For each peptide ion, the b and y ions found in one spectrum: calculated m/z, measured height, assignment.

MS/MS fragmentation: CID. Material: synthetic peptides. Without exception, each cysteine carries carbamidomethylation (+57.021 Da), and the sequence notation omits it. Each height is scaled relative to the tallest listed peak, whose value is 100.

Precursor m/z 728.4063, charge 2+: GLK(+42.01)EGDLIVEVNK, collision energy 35
261.156	18	y2+
341.218	38	b3+
360.224	18	y3+
434.742	1	b8++
470.261	21	b4+
489.267	75	y4+
527.282	5	b5+
588.335	67	y5+
642.309	11	b6+
643.354	100	y11++
699.896	10	y12++
701.419	36	y6+
755.393	21	b7+
814.503	21	y7+
868.477	52	b8+
929.530	12	y8+
967.546	69	b9+
986.552	76	y9+
1096.589	30	b10+
1115.594	90	y10+
1195.657	45	b11+
1285.700	5	y11+
1309.700	10	b12+

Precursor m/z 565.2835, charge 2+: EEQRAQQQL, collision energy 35
259.092	4	b2+
260.160	29	y2+
307.648	1	b5++
372.212	8	y6++
387.151	4	b3+
388.219	46	y3+
435.707	22	b7++
436.241	11	y7++
499.736	100	b8++
500.762	74	y8++
516.278	33	y4+
543.252	25	b4+
587.315	8	y5+
614.289	18	b5+
742.348	43	b6+
743.416	35	y6+
870.406	46	b7+
871.474	35	y7+

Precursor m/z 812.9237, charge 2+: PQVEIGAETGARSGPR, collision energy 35
272.172	4	y2+
325.187	17	b3+
329.193	7	y3+
401.220	4	y8++
416.225	20	y4+
454.230	31	b4+
465.741	3	y9++
501.260	3	y10++
529.771	11	y11++
567.314	15	b5+
572.326	4	y5+
586.313	100	y12++
624.335	8	b6+
643.363	8	y6+
648.831	4	b13++
650.834	8	y13++
677.341	6	b14++
695.372	8	b7+
700.385	38	y7+
725.868	8	b15++
764.397	20	y15++
801.433	56	y8+
824.415	7	b8+
925.463	4	b9+
930.475	8	y9+
982.484	3	b10+
1001.512	7	y10+
1053.521	3	b11+
1058.534	25	y11+
1171.618	17	y12+
1209.622	17	b12+
1296.654	7	b13+
1300.660	7	y13+
1353.676	8	b14+
1399.729	6	y14+
1450.729	10	b15+

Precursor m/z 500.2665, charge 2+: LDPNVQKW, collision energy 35
205.097	4	y1+
229.118	10	b2+
333.192	3	y2+
386.211	100	y6++
443.725	3	y7++
461.251	4	y3+
539.282	4	b5+
560.319	2	y4+
667.341	3	b6+
674.362	1	y5+
771.415	27	y6+
795.436	5	b7+

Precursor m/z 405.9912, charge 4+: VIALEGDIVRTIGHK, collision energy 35
147.113	1	y1+
185.780	3	y5+++
213.160	17	b2+
284.197	7	b3+
308.531	9	y8+++
341.193	5	y3+
346.873	10	y9+++
356.217	6	y6++
365.880	20	y10+++
397.281	32	b4+
446.589	8	y12+++
462.293	26	y8++
470.268	100	y13+++
507.963	13	y14+++
519.806	11	y9++
526.324	7	b5+
548.317	24	y10++
583.345	3	b6+
584.340	2	b11++
612.838	37	y11++
669.393	2	b13++
698.372	12	b7+

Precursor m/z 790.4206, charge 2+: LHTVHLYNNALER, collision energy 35
251.150	17	b2+
304.162	2	y2+
352.198	12	b3+
417.246	4	y3+
451.266	7	b4+
488.283	4	y4+
546.783	2	b9++
565.291	16	y9++
582.301	2	b10++
588.325	15	b5+
602.326	8	y5+
614.825	3	y10++
638.844	2	b11++
665.349	39	y11++
701.409	30	b6+
703.365	2	b12++
716.369	22	y6+
733.879	27	y12++
864.473	8	b7+
879.432	72	y7+
978.516	5	b8+
992.516	55	y8+
1092.558	3	b9+
1129.575	100	y9+
1163.596	3	b10+
1228.643	33	y10+
1276.680	4	b11+
1329.691	36	y11+
1405.722	10	b12+